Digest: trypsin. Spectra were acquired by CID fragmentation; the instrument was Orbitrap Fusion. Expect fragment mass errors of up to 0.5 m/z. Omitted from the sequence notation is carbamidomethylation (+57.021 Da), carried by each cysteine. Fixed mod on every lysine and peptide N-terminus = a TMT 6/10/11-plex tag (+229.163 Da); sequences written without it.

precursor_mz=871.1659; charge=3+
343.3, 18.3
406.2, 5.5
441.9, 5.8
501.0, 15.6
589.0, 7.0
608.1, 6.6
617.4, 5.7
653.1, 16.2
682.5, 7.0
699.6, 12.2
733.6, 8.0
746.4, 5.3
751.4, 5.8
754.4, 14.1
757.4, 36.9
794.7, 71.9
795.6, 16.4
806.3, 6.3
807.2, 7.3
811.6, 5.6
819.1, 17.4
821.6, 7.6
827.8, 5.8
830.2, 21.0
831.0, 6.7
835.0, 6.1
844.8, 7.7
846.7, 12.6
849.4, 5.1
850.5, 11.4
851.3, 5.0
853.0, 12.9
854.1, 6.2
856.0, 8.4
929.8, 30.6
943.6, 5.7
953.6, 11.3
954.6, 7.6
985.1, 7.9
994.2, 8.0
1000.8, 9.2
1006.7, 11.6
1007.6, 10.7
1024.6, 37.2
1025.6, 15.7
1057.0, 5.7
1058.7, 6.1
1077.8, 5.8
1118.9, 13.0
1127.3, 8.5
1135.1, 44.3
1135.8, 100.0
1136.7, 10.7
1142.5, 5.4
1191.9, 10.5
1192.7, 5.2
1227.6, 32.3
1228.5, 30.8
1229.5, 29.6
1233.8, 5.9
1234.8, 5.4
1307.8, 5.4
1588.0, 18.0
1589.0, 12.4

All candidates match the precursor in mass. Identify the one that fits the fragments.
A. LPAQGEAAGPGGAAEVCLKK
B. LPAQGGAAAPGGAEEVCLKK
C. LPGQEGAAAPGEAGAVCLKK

C. Number of matched b and y ions: 13 for A, 11 for B and 21 for C.

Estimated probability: 99%
Peaks accounted for: 343.3 [b1], 589.0 [y6^2], 617.4 [y7^2], 653.1 [y8^2], 733.6 [y2], 754.4 [b5], 757.4 [y19^3], 794.7 [y11^2], 811.6 [b6], 830.2 [y12^2], 846.7 [y3], 929.8 [y15^2], 953.6 [b8], 954.6 [b8 M+1], 985.1 [y16-H2O^2], 994.2 [y16^2], 1006.7 [y4], 1024.6 [b9], 1025.6 [b9 M+1], 1118.9 [b19^2], 1135.1 [y19^2], 1233.8 [y7], 1234.8 [y7 M+1], 1307.8 [b12], 1588.0 [y11], 1589.0 [y11 M+1]